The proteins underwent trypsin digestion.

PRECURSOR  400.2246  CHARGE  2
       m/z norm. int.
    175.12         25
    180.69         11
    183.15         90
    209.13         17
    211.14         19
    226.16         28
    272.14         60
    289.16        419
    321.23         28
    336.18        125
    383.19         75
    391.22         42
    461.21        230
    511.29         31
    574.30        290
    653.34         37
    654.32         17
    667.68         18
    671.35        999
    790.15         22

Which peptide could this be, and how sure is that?
KPLGDNR
Confidence in the match: firm, 99%

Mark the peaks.
175.12 is y1; 183.15 is PL-CO internal; 209.13 is b2-NH3; 211.14 is PL internal; 226.16 is b2; 272.14 is y2-NH3; 289.16 is y2; 321.23 is b3-H2O; 336.18 is y6++; 383.19 is PLGD internal; 391.22 is precursor-H2O++; 461.21 is y4; 511.29 is b5; 574.30 is y5; 653.34 is y6-H2O; 654.32 is y6-NH3; 671.35 is y6

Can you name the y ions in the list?
y1, y2, y4, y5 and y6.